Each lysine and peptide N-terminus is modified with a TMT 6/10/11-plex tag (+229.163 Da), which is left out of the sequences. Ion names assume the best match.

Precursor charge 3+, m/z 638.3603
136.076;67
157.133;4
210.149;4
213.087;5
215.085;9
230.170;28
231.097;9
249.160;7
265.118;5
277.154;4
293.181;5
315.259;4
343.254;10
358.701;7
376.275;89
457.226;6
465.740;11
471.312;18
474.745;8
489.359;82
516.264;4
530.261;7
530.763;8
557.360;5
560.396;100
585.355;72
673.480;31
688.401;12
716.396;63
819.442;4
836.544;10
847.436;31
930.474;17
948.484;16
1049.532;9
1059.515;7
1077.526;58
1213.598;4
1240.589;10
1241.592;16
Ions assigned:
mz,ion
376.28,y1
489.36,y2
560.40,y3
673.48,y4
836.54,y5
343.25,b1
471.31,b2
585.36,b3
716.40,b4
847.44,b5
948.48,b6
1077.53,b7
1240.59,b8
930.47,b6-18
1059.52,b7-18
315.26,a1
557.36,a3
688.40,a4
819.44,a5
1049.53,a7
213.09,int(TE-18)
231.10,int(TE)
249.16,int(YL-28)
277.15,int(YL)
136.08,Y immonium
230.17,cleaved tag
ID: LQNMMTEYLALK
Confidence: near certain
Mass error: +1.2 ppm | Share of listed intensity explained: 89% | Bond coverage: 11 of 11 | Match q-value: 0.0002 | Protein match: NF-kappa-B essential modulator (key, Q9GYV5) | Taxon: Drosophila melanogaster | Observed mass: 1912.059 Da | Stretches of unproven order: none

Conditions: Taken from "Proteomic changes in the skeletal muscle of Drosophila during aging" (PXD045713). Sample origin: Drosophila melanogaster. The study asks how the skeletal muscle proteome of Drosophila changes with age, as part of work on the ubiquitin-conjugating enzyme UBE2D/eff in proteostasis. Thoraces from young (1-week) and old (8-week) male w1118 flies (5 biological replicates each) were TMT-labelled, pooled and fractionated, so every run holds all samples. The proteins underwent trypsin digestion. Fragmentation by HCD; spectra measured on Orbitrap Fusion.